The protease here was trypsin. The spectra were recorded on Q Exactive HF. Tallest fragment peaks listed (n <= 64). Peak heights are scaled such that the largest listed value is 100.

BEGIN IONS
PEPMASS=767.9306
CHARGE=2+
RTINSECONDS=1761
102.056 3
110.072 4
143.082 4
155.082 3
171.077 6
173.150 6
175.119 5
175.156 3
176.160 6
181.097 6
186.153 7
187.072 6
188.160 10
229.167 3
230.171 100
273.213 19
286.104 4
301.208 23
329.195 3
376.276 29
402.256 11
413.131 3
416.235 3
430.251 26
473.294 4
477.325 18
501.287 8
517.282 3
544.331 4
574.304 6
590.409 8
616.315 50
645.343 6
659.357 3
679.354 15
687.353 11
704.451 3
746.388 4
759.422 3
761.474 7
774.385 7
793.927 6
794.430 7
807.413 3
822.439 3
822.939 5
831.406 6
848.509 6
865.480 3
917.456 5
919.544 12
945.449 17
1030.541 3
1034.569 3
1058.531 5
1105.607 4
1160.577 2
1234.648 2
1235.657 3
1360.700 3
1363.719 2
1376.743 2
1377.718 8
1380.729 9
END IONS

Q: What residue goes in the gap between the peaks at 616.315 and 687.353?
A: A residue mass of 71.037, that of alanine (A), matches the observed gap of 71.038.

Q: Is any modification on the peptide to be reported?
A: Yes, list a TMT 6/10/11-plex tag on the N-terminus and a TMT 6/10/11-plex tag on K11.

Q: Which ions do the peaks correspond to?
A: 376.276 [y1] | 477.325 [y2] | 590.409 [y3] | 704.451 [y4] | 761.474 [y5] | 848.509 [y6] | 919.544 [y7] | 1034.569 [y8] | 1105.607 [y9] | 1234.648 [y10] | 301.208 [b1] | 430.251 [b2] | 501.287 [b3] | 616.315 [b4] | 687.353 [b5] | 774.385 [b6] | 831.406 [b7] | 945.449 [b8] | 1058.531 [b9] | 273.213 [a1] | 402.256 [a2] | 473.294 [a3] | 659.357 [a5] | 746.388 [a6] | 917.456 [a8] | 1030.541 [a9] | 759.422 [p-NH3^2+] | 187.072 [int AD] | 102.056 [immonium E] | 230.171 [tag ion] | 1235.657 [y10 13C]

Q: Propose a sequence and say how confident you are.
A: (+229.16)-AEADASGNLTK(+229.16) (99%)

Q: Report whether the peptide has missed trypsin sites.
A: There are none.

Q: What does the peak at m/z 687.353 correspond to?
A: The peak at m/z 687.353 comes from b5, that is, the first 5 residues (AEADA), charge 1+.